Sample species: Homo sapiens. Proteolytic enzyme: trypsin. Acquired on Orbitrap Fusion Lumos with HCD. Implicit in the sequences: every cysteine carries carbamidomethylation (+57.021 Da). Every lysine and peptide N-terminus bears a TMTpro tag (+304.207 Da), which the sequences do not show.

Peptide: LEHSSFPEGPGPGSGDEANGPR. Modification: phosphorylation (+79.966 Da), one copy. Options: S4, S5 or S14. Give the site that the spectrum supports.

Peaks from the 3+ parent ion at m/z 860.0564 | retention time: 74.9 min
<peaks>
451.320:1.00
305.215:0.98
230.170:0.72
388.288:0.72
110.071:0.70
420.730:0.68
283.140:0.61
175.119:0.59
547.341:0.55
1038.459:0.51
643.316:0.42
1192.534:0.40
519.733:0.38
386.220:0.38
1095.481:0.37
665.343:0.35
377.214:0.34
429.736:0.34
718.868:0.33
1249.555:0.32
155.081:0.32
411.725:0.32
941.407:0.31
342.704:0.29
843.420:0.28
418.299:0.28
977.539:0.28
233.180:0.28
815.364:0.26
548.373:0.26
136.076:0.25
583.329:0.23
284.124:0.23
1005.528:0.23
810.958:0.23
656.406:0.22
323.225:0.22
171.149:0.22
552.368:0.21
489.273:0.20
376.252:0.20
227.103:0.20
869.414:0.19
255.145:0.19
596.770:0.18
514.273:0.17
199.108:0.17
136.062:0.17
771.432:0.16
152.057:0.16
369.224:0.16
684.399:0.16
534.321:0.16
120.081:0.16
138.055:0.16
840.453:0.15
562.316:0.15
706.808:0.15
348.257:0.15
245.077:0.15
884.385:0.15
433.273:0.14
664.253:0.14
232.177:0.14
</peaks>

The modification is placed on S14, which gives LEHSSFPEGPGPGS[+79.9663]GDEANGPR. It is S14, and not S5, that fits b5^2 at 429.736 and b6 at 1005.528. Judged by b4^2 at 386.220, b5^2 at 429.736 and b6 at 1005.528, the fit is to S14 and not to S4.

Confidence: secure
Fragment annotation:
mz,ion
175.119,y1
514.273,y5
643.316,y6
815.364,y8
418.299,b1
547.341,b2
684.399,b3
342.704,b3^2
771.432,b4
386.220,b4^2
429.736,b5^2
1005.528,b6
255.145,y2-NH3
884.385,y9-H3PO4
941.407,y10-H3PO4
1038.459,y11-H3PO4
519.733,y11-H3PO4^2
1095.481,y12-H3PO4
1192.534,y13-H3PO4
596.770,y13-H3PO4^2
1249.555,y14-H3PO4
377.214,b4-H2O^2
840.453,b5-H2O
420.730,b5-H2O^2
656.406,a3
977.539,a6
155.081,internal GP
199.108,internal PE-CO
227.103,internal PE
245.077,internal DE
284.124,internal PEG
110.071,imm H
120.081,imm F
305.215,whole tag